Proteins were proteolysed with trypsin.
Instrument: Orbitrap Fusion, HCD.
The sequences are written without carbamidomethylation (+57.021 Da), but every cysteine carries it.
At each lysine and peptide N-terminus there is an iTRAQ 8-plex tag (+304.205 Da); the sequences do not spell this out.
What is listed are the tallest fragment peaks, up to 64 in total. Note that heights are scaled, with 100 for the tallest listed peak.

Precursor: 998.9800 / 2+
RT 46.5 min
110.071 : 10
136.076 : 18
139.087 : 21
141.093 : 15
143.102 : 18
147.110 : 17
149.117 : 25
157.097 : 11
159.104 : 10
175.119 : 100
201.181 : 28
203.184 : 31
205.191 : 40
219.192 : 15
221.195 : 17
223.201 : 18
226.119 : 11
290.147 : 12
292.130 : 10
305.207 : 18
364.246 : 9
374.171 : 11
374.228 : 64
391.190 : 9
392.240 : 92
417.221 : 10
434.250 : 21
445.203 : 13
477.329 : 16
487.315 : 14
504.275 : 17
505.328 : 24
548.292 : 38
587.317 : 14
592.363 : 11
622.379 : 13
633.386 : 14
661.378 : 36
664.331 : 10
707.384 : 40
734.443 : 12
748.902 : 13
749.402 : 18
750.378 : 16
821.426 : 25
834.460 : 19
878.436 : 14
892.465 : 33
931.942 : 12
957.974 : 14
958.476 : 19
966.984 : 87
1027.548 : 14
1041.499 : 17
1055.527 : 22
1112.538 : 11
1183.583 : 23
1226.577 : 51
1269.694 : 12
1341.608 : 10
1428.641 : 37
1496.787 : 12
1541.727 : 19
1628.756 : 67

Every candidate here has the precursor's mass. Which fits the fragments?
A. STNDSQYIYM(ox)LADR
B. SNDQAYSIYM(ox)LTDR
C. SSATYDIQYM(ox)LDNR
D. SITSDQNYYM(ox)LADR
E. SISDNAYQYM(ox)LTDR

SISDNAYQYM(ox)LTDR, choice E. Compare the matched b and y ions: 3 for A, 6 for B, 2 for C, 4 for D and 12 for E.

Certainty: 0.99
Assigned peaks: 175.119: y1+, 290.147: y2+, 391.190: y3+, 504.275: y4+, 392.240: b1+, 505.328: b2+, 592.363: b3+, 707.384: b4+, 821.426: b5+, 892.465: b6+, 1055.527: b7+, 1183.583: b8+, 587.317: y5-CH4SO+, 750.378: y6-CH4SO+, 878.436: y7-CH4SO+, 1041.499: y8-CH4SO+, 1112.538: y9-CH4SO+, 1226.577: y10-CH4SO+, 1341.608: y11-CH4SO+, 1428.641: y12-CH4SO+, 1541.727: y13-CH4SO+, 487.315: b2-H2O+, 364.246: a1+, 477.329: a2+, 966.984: p-CH4SO++, 136.076: imm Y